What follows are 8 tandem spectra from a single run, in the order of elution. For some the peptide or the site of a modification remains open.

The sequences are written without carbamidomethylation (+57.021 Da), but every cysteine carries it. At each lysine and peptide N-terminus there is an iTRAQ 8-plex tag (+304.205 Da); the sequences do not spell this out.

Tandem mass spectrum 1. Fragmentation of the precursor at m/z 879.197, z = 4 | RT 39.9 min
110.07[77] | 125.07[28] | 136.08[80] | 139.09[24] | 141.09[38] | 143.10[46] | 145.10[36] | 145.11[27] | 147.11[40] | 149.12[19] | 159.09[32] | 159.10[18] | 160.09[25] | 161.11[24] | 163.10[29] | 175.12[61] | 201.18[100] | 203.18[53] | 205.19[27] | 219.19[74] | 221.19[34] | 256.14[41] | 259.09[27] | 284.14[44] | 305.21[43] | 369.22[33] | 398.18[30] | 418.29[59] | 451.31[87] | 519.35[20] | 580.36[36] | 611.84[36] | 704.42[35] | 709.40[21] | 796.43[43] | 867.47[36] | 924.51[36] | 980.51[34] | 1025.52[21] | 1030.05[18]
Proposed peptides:
#1 TLANYGINAVCTHLGCVVPWN(deam)ASEEK at M+1, probability 85%
Mods: deamidation on N21
Molecular formula: C140[13C]14H242N40[15N]2O47S2
Calculated monoisotopic mass: 3511.7689 Da
Intensity explained: 33%
Backbone bonds with an ion: 8 of 25
Protein: Cytochrome b6-f complex iron-sulfur subunit (petC, B0JXB7)
Protein's organism: Microcystis aeruginosa
Assigned peaks:
110.07[77] [immonium H] | 125.07[28] [?] | 136.08[80] [immonium Y] | 139.09[24] [?] | 141.09[38] [?] | 143.10[46] [?] | 145.10[36] [?] | 145.11[27] [?] | 147.11[40] [?] | 149.12[19] [?] | 159.09[32] [immonium W] | 159.10[18] [?] | 160.09[25] [?] | 161.11[24] [?] | 163.10[29] [?] | 175.12[61] [?] | 201.18[100] [?] | 203.18[53] [?] | 205.19[27] [?] | 219.19[74] [?] | 221.19[34] [?] | 256.14[41] [?] | 259.09[27] [?] | 284.14[44] [?] | 305.21[43] [cleaved tag] | 369.22[33] [?] | 398.18[30] [?] | 418.29[59] [?] | 451.31[87] [y(1)] | 519.35[20] [b(2)] | 580.36[36] [y(2)] | 611.84[36] [?] | 704.42[35] [b(4)] | 709.40[21] [y(3)] | 796.43[43] [y(4)] | 867.47[36] [?] | 924.51[36] [b(6)] | 980.51[34] [?] | 1025.52[21] [b(16)++] | 1030.05[18] [?]

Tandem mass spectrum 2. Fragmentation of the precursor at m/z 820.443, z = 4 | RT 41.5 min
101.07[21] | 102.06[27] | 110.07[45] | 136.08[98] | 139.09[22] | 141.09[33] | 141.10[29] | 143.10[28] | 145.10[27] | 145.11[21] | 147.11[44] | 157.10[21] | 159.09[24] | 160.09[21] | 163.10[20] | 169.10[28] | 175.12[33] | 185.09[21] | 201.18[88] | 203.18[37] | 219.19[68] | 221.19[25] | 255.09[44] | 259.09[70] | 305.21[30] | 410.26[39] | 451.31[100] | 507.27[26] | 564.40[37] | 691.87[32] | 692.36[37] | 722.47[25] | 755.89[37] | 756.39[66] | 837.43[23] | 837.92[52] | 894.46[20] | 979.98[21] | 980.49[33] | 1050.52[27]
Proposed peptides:
#1 SN(deam)AEIANHLQQYLGDASVELPSALK at M+1, probability 70%
#2 SNAEIAN(deam)HLQQYLGDASVELPSALK at M+1, probability 10%
Protein: L-glutamate gamma-semialdehyde dehydrogenase (putA, B0JY14)
Protein's organism: Microcystis aeruginosa
Assigned peaks under the best match:
101.07[21] [immonium Q] | 102.06[27] [immonium E] | 110.07[45] [immonium H] | 136.08[98] [immonium Y] | 139.09[22] [?] | 141.09[33] [?] | 141.10[29] [?] | 143.10[28] [?] | 145.10[27] [?] | 145.11[21] [?] | 147.11[44] [?] | 157.10[21] [int. PS-CO] | 159.09[24] [?] | 160.09[21] [?] | 163.10[20] [?] | 169.10[28] [?] | 175.12[33] [?] | 185.09[21] [int. PS] | 201.18[88] [?] | 203.18[37] [?] | 219.19[68] [?] | 221.19[25] [?] | 255.09[44] [?] | 259.09[70] [?] | 305.21[30] [cleaved tag] | 410.26[39] [y(5)++] | 451.31[100] [y(1)] | 507.27[26] [b(2)] | 564.40[37] [y(2)] | 691.87[32] [?] | 692.36[37] [b(10)++] | 722.47[25] [y(4)] | 755.89[37] [?] | 756.39[66] [b(11)++] | 837.43[23] [?] | 837.92[52] [b(12)++] | 894.46[20] [b(13)++] | 979.98[21] [?] | 980.49[33] [b(15)++] | 1050.52[27] [b(17)-H2O++]

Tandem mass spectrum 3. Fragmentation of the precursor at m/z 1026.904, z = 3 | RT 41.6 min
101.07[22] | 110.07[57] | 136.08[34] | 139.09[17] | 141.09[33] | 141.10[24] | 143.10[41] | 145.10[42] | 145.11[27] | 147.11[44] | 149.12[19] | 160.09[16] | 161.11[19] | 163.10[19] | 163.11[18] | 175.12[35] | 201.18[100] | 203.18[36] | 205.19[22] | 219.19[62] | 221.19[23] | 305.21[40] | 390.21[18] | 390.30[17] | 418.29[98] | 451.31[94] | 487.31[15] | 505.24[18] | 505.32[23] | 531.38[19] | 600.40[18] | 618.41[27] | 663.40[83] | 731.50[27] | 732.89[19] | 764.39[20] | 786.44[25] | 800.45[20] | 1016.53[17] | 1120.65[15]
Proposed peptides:
#1 ISILGSTGSIGTQTLDIVTDHPDK at M+2, probability 85%
Mods: only the fixed ones
Molecular formula: C120[13C]14H226N34[15N]2O45
Calculated monoisotopic mass: 3075.6913 Da
Intensity explained: 43%
Backbone bonds with an ion: 9 of 23
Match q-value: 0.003
Protein: 1-deoxy-D-xylulose 5-phosphate reductoisomerase (dxr, B0JWW6)
Protein's organism: Microcystis aeruginosa
Assigned peaks:
101.07[22] [immonium Q] | 110.07[57] [immonium H] | 136.08[34] [?] | 139.09[17] [?] | 141.09[33] [?] | 141.10[24] [?] | 143.10[41] [?] | 145.10[42] [?] | 145.11[27] [?] | 147.11[44] [?] | 149.12[19] [?] | 160.09[16] [?] | 161.11[19] [?] | 163.10[19] [?] | 163.11[18] [?] | 175.12[35] [?] | 201.18[100] [?] | 203.18[36] [?] | 205.19[22] [?] | 219.19[62] [?] | 221.19[23] [?] | 305.21[40] [cleaved tag] | 390.21[18] [?] | 390.30[17] [a(1)] | 418.29[98] [b(1)] | 451.31[94] [y(1)] | 487.31[15] [b(2)-H2O] | 505.24[18] [?] | 505.32[23] [b(2)] | 531.38[19] [?] | 600.40[18] [b(3)-H2O] | 618.41[27] [b(3)] | 663.40[83] [y(3)] | 731.50[27] [b(4)] | 732.89[19] [?] | 764.39[20] [?] | 786.44[25] [?] | 800.45[20] [y(4)] | 1016.53[17] [y(6)] | 1120.65[15] [b(9)]

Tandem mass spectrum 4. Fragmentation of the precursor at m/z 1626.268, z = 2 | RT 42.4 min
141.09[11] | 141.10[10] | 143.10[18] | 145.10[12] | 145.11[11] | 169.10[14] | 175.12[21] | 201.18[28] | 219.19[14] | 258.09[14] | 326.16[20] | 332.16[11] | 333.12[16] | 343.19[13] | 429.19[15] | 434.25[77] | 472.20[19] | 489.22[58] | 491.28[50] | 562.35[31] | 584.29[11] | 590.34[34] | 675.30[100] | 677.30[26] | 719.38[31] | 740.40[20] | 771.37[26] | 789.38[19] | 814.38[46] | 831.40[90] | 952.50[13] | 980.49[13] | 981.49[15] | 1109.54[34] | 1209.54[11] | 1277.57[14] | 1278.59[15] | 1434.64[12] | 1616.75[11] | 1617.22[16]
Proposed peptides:
#1 EGVENFEPAYLFDEGSTIDWRPCGR at M+3, probability 90%
Mods: only the fixed ones
Molecular formula: C137[13C]7H210N37[15N]O46S
Calculated monoisotopic mass: 3247.5187 Da
Intensity explained: 58%
Backbone bonds with an ion: 9 of 24
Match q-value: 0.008
Protein: phosphoribulokinase (prk, B0JPU3)
Protein's organism: Microcystis aeruginosa
Assigned peaks:
141.09[11] [?] | 141.10[10] [int. PA-CO] | 143.10[18] [?] | 145.10[12] [?] | 145.11[11] [?] | 169.10[14] [int. PA] | 175.12[21] [y(1)] | 201.18[28] [?] | 219.19[14] [?] | 258.09[14] [int. PC] | 326.16[20] [?] | 332.16[11] [int. PAY] | 333.12[16] [?] | 343.19[13] [int. WR] | 429.19[15] [?] | 434.25[77] [b(1)] | 472.20[19] [y(4)-NH3] | 489.22[58] [y(4)] | 491.28[50] [b(2)] | 562.35[31] [a(3)] | 584.29[11] [?] | 590.34[34] [b(3)] | 675.30[100] [?] | 677.30[26] [?] | 719.38[31] [b(4)] | 740.40[20] [?] | 771.37[26] [?] | 789.38[19] [?] | 814.38[46] [y(6)-NH3] | 831.40[90] [y(6)] | 952.50[13] [a(6)] | 980.49[13] [b(6)] | 981.49[15] [b(6) 13C] | 1109.54[34] [b(7)] | 1209.54[11] [?] | 1277.57[14] [?] | 1278.59[15] [?] | 1434.64[12] [?] | 1616.75[11] [?] | 1617.22[16] [?]

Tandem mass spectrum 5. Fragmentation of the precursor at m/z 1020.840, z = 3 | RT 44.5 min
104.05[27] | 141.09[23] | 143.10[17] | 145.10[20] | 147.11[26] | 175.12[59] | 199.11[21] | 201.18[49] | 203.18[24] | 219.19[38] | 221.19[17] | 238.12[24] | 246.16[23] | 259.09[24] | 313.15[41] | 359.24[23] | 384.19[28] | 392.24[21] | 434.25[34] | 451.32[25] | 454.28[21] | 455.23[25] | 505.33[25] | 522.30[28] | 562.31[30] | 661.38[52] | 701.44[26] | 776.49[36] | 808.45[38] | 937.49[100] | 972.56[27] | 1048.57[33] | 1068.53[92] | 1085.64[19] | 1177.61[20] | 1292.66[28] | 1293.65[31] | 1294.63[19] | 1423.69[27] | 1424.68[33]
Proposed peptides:
#1 EQVFEMPTGGAAIMN(deam)EGENLLYLAR at M+2, probability 90%
Mods: deamidation on N15
Molecular formula: C127[13C]7H212N33[15N]O43S2
Calculated monoisotopic mass: 3057.5094 Da
Intensity explained: 55%
Backbone bonds with an ion: 14 of 24
Protein: Photosystem I reaction center subunit II (psaD, B0JH00)
Protein's organism: Microcystis aeruginosa
Assigned peaks:
104.05[27] [immonium M] | 141.09[23] [?] | 143.10[17] [?] | 145.10[20] [?] | 147.11[26] [?] | 175.12[59] [y(1)] | 199.11[21] [int. PT] | 201.18[49] [?] | 203.18[24] [?] | 219.19[38] [?] | 221.19[17] [?] | 238.12[24] [?] | 246.16[23] [y(2)] | 259.09[24] [?] | 313.15[41] [int. PTGG] | 359.24[23] [y(3)] | 384.19[28] [int. PTGGA] | 392.24[21] [?] | 434.25[34] [b(1)] | 451.32[25] [?] | 454.28[21] [?] | 455.23[25] [?] | 505.33[25] [?] | 522.30[28] [y(4)] | 562.31[30] [b(2)] | 661.38[52] [b(3)] | 701.44[26] [?] | 776.49[36] [?] | 808.45[38] [b(4)] | 937.49[100] [b(5)] | 972.56[27] [?] | 1048.57[33] [y(9)] | 1068.53[92] [b(6)] | 1085.64[19] [?] | 1177.61[20] [y(10)] | 1292.66[28] [y(11)] | 1293.65[31] [?] | 1294.63[19] [?] | 1423.69[27] [y(12)] | 1424.68[33] [?]

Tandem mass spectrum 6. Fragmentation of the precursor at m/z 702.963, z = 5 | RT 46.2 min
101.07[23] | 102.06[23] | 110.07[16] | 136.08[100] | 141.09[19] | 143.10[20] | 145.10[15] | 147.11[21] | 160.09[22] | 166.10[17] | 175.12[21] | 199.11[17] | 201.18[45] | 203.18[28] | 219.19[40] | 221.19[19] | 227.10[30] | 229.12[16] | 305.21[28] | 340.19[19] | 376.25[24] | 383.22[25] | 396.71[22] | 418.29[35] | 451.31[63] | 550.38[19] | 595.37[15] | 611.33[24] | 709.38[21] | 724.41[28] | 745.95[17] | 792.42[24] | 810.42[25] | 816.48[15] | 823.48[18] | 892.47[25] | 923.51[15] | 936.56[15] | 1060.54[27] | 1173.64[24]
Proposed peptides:
#1 AGFETLVEAGYQPELAYFECLHEVK at M+2, probability 85%
Mods: only the fixed ones
Molecular formula: C147[13C]14H242N36[15N]2O47S
Calculated monoisotopic mass: 3507.7846 Da
Intensity explained: 41%
Backbone bonds with an ion: 7 of 24
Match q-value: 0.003
Protein: Ketol-acid reductoisomerase (NADP(+)) (ilvC, B0JRP2)
Protein's organism: Microcystis aeruginosa
Assigned peaks:
101.07[23] [immonium Q] | 102.06[23] [immonium E] | 110.07[16] [immonium H] | 136.08[100] [immonium Y] | 141.09[19] [?] | 143.10[20] [?] | 145.10[15] [?] | 147.11[21] [?] | 160.09[22] [?] | 166.10[17] [?] | 175.12[21] [?] | 199.11[17] [?] | 201.18[45] [?] | 203.18[28] [?] | 219.19[40] [?] | 221.19[19] [?] | 227.10[30] [?] | 229.12[16] [?] | 305.21[28] [cleaved tag] | 340.19[19] [int. PEL] | 376.25[24] [b(1)] | 383.22[25] [?] | 396.71[22] [?] | 418.29[35] [?] | 451.31[63] [y(1)] | 550.38[19] [y(2)] | 595.37[15] [?] | 611.33[24] [?] | 709.38[21] [b(4)] | 724.41[28] [?] | 745.95[17] [?] | 792.42[24] [b(5)-H2O] | 810.42[25] [b(5)] | 816.48[15] [y(4)] | 823.48[18] [?] | 892.47[25] [?] | 923.51[15] [b(6)] | 936.56[15] [?] | 1060.54[27] [?] | 1173.64[24] [?]

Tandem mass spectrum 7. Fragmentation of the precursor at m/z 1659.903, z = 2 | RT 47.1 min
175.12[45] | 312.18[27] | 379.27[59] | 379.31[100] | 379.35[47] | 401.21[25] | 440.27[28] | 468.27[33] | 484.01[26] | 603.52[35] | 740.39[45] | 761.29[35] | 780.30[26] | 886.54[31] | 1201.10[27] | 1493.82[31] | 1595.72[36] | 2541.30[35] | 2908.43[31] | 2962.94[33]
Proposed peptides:
#1 YYVTKDDLVIMASEAGVLPIEPER at M+2, probability 60%
Assigned peaks:
175.12[45] [y(1)] | 312.18[27] [?] | 379.27[59] [?] | 379.31[100] [?] | 379.35[47] [?] | 401.21[25] [y(3)] | 440.27[28] [a(1)] | 468.27[33] [b(1)] | 484.01[26] [?] | 603.52[35] [?] | 740.39[45] [y(6)] | 761.29[35] [?] | 780.30[26] [?] | 886.54[31] [?] | 1201.10[27] [?] | 1493.82[31] [b(7)] | 1595.72[36] [?] | 2541.30[35] [?] | 2908.43[31] [?] | 2962.94[33] [?]

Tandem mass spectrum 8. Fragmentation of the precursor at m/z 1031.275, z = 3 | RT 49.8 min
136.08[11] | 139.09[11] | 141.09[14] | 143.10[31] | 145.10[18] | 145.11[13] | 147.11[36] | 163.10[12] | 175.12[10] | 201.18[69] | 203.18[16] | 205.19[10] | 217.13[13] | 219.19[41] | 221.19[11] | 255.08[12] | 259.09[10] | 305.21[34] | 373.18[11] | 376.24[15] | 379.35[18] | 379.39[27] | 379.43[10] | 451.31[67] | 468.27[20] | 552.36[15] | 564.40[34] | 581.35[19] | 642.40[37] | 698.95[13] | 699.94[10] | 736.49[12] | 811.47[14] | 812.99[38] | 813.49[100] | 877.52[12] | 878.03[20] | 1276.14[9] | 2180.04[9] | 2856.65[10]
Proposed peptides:
#1 ALSIRPEVLILDEPFGALDAITK at M+2, probability 90%
Mods: only the fixed ones
Molecular formula: C128[13C]14H237N33[15N]2O40
Calculated monoisotopic mass: 3088.7997 Da
Intensity explained: 29%
Backbone bonds with an ion: 8 of 22
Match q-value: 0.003
Protein: Bicarbonate transport system ATP-binding protein (MAE_20020, B0JXJ7)
Protein's organism: Microcystis aeruginosa
Assigned peaks:
136.08[11] [?] | 139.09[11] [?] | 141.09[14] [?] | 143.10[31] [?] | 145.10[18] [?] | 145.11[13] [?] | 147.11[36] [?] | 163.10[12] [?] | 175.12[10] [?] | 201.18[69] [?] | 203.18[16] [?] | 205.19[10] [?] | 217.13[13] [?] | 219.19[41] [?] | 221.19[11] [?] | 255.08[12] [?] | 259.09[10] [?] | 305.21[34] [cleaved tag] | 373.18[11] [int. PFGA] | 376.24[15] [b(1)] | 379.35[18] [?] | 379.39[27] [?] | 379.43[10] [?] | 451.31[67] [y(1)] | 468.27[20] [?] | 552.36[15] [y(2)] | 564.40[34] [?] | 581.35[19] [?] | 642.40[37] [b(9)++] | 698.95[13] [b(10)++] | 699.94[10] [?] | 736.49[12] [y(4)] | 811.47[14] [?] | 812.99[38] [b(12)++] | 813.49[100] [?] | 877.52[12] [b(13)++] | 878.03[20] [?] | 1276.14[9] [?] | 2180.04[9] [?] | 2856.65[10] [?]

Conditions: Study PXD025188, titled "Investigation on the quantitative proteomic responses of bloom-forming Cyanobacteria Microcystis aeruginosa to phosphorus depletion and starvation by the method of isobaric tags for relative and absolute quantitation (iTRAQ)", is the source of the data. The sample comes from Microcystis aeruginosa. Recorded for this sample: strain: FACHB-905; material: cells; medium: BG-11 with varied phosphorus; time: 7 days; mixed conditions: phosphorus 5.4 mg/L (2 replicates), 0.054 mg/L (3 replicates), 0 mg/L (3 replicates); fraction: SCX fraction 9. Digest: trypsin. Peptides were fragmented with HCD and the spectra were recorded on Q Exactive HF.